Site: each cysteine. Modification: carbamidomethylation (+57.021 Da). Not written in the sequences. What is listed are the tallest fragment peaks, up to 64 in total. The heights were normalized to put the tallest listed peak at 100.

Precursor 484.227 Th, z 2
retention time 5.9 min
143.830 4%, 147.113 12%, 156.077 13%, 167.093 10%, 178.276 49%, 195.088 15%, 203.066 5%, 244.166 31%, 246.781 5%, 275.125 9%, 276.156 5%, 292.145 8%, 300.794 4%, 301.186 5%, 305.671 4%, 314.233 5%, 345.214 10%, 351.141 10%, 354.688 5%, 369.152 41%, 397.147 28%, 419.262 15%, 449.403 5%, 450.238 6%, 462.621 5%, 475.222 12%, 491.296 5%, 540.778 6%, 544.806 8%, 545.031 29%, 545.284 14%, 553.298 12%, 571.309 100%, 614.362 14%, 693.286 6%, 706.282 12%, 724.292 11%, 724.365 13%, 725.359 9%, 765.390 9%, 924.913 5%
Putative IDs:
* SDGHPETPK, 0.99
Modified residues: none | Calculated mass: 966.4407 Da | Matched intensity: 55% | Bonds covered: 6 of 8 | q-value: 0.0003 | Protein match: Nipped-B-like protein (NIPBL, Q6KC79) | Residues the ladder does not order: S1-D2, P5-E6
Matched peaks:
571.309,y5
369.152,a4
244.166,y2
397.147,b4
195.088,int GH
553.298,y5-H2O
706.282,b7-H2O
147.113,y1
475.222,p-H2O++
724.292,b7
345.214,y3
167.093,int GH-CO
765.390,y7
203.066,b2
354.688,y6++

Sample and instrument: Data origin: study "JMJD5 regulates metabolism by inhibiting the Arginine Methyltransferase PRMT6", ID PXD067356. Species in the dataset: Homo sapiens and Mus musculus. The peptides come from proteins digested with trypsin. The instrument in this experiment was Orbitrap Fusion Lumos; ions were fragmented by HCD.